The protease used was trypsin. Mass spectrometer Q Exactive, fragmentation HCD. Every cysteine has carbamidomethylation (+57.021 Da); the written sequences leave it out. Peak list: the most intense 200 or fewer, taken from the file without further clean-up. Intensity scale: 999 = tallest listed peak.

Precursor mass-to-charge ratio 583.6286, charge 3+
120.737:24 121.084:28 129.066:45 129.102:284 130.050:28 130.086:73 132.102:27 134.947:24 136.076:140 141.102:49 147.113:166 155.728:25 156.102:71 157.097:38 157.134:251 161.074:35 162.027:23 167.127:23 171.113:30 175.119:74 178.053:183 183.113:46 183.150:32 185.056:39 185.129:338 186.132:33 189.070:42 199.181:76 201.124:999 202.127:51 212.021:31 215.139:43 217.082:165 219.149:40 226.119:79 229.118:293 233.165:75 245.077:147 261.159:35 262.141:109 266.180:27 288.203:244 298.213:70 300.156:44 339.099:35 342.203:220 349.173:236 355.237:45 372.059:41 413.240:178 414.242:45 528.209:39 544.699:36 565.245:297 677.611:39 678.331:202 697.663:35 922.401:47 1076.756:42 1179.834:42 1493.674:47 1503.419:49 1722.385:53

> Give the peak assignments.
147.113  y1
262.141  y2
349.173  y3
565.245  y5
678.331  y6
922.401  y8
229.118  b2
342.203  b3
413.240  b4
129.102  y1-H2O
130.086  y1-NH3
201.124  a2
157.134  internal IA-CO
161.074  internal GM-CO
171.113  internal LG
185.129  internal IA
189.070  internal GM
217.082  internal SE
245.077  internal DE
298.213  internal IIA
355.237  internal AILG
186.132  internal IA M+1
202.127  a2 M+1
414.242  b4 M+1

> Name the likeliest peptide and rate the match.
DIIAILGMDELSESDK
Assignment confidence: 0.99
Could also be: none

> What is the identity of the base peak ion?
The peak at m/z 201.124 is the ion a2, which here means the first 2 residues (DI), charge 1+, minus CO.

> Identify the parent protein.
ATP synthase subunit beta (atpD, A0A191W7F8), residues 380 to 395.